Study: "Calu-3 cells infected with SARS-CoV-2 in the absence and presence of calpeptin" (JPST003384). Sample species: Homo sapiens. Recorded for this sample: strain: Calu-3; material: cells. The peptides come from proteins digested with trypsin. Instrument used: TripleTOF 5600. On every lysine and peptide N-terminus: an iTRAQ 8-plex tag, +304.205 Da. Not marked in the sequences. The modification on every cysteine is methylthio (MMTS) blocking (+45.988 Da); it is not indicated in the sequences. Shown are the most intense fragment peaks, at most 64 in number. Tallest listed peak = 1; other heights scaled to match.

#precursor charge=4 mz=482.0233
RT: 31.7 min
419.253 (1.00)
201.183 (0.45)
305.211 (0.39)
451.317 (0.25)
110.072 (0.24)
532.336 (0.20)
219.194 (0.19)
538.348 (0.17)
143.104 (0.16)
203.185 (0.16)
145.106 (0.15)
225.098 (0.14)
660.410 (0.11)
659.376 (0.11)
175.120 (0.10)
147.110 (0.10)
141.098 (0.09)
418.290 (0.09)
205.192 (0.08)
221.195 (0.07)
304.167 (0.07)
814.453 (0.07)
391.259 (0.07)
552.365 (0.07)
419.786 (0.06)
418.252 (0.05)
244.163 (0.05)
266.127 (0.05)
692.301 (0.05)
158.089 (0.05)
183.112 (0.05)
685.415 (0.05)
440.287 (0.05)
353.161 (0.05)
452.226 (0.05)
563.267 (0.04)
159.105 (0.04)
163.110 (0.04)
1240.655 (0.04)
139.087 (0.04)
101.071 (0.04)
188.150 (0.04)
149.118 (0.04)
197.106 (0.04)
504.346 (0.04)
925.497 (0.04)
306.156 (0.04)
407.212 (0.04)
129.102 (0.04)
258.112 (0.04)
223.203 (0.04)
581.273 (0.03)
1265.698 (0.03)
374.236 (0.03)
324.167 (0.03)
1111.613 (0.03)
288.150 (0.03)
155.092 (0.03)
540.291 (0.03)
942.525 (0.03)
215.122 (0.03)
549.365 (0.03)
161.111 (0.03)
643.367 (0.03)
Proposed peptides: {"NIQVSHQEFSK": "99%"}
Modified residues: only the fixed ones
Monoisotopic mass: 1924.0628 Da
Matched intensity: 46%
Backbone bonds with an ion: 8 of 10
Source protein: Programmed cell death 6-interacting protein (PDCD6IP, Q8WUM4)
Organism: Homo sapiens
Order not shown by the fragments: Q3-S5
Assignments: {"451.317": "y1", "538.348": "y2", "685.415": "y3", "814.453": "y4", "942.525": "y5", "540.291": "y6^2", "419.253": "b1", "532.336": "b2", "1111.613": "b7", "1240.655": "b8", "925.497": "y5-NH3", "643.367": "b3-NH3", "391.259": "a1", "504.346": "a2", "306.156": "int VSH-H2O", "324.167": "int VSH", "452.226": "int QVSH", "101.071": "imm(Q)", "110.072": "imm(H)", "305.211": "tag ion"}